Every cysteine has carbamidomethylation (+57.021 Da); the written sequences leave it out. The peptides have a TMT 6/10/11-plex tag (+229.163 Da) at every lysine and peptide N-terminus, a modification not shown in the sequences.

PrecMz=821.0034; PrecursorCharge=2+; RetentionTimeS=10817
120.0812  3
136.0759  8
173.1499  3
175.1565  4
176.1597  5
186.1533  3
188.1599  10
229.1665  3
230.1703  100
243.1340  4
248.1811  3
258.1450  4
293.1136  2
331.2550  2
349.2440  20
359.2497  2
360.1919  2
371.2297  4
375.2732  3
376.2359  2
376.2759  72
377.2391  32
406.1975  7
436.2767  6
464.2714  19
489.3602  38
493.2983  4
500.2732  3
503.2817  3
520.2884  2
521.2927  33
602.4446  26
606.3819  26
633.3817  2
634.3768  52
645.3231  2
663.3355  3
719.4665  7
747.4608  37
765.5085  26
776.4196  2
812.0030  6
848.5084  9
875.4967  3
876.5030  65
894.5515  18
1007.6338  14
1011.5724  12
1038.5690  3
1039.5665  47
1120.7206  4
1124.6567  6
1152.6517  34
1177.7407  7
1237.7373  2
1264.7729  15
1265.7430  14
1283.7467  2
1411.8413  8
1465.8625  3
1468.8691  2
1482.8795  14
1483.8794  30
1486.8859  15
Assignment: FSGLLEYLIK (confidence 99%)
Chemical formula: C74[13C]8H131N13[15N]2O19 | Explained intensity: 86% | Bonds covered: 9 of 9 | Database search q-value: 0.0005 | Taxon: Homo sapiens
Marked peaks:
230.1703: cleaved tag
376.2759: y1
876.5030: b6
634.3768: b4
1039.5665: b7
489.3602: y2
747.4608: b5
1152.6517: b8
521.2927: b3
377.2391: b1
606.3819: a4
765.5085: y4
602.4446: y3
349.2440: a1
464.2714: b2
894.5515: y5
1264.7729: y9
1007.6338: y6
1265.7430: b9
1011.5724: a7
848.5084: a6
136.0759: Imm-Y
1177.7407: y8
719.4665: a5
406.1975: int LEY
1124.6567: a8
436.2767: a2
812.0030: prec-H2O++
258.1450: int SGL
243.1340: int LE
493.2983: a3
1120.7206: y7
371.2297: int SGLL
120.0812: Imm-F
503.2817: b3-H2O
293.1136: int EY
359.2497: y1-NH3
1237.7373: a9

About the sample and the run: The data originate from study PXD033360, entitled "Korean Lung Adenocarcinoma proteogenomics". The origin of the sample is Homo sapiens. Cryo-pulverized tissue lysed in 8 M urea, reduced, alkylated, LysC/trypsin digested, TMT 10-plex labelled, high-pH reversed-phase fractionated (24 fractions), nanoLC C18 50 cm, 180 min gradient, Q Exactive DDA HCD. The protease here was trypsin. These are HCD spectra acquired on Q Exactive.